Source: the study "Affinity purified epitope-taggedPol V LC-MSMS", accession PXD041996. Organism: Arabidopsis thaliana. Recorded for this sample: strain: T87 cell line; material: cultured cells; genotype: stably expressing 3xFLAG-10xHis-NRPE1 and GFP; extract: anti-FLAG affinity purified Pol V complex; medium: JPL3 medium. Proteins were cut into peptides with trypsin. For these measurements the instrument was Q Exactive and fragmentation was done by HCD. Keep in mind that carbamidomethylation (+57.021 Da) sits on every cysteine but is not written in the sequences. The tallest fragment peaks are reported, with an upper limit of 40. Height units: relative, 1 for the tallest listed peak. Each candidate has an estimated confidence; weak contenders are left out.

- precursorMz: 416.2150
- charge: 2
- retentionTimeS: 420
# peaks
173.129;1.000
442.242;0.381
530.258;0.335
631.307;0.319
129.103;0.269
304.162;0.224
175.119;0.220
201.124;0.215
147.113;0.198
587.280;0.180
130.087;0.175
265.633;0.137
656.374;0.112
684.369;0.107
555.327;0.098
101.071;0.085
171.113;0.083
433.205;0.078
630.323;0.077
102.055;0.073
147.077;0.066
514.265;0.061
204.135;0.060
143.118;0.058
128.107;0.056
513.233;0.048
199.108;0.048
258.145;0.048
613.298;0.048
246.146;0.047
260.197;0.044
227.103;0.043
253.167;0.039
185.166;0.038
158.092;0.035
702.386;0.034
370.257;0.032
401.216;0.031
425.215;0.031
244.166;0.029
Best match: TVTPEER [0.99]
Modified residues: none; Chemical formula: C34H58N10O14; Cleavages seen: 5 of 6; Precursor neutral mass: 830.415 Da; Specificity: one end was not made by the enzyme
What each peak is: 102.055 is immonium E; 158.092 is y1-NH3; 171.113 is internal-TP-CO; 173.129 is a2; 175.119 is y1; 199.108 is internal-TP; 201.124 is b2; 227.103 is internal-PE; 265.633 is y4^2+; 304.162 is y2; 433.205 is y3; 513.233 is y4-NH3; 530.258 is y4; 613.298 is y5-H2O; 631.307 is y5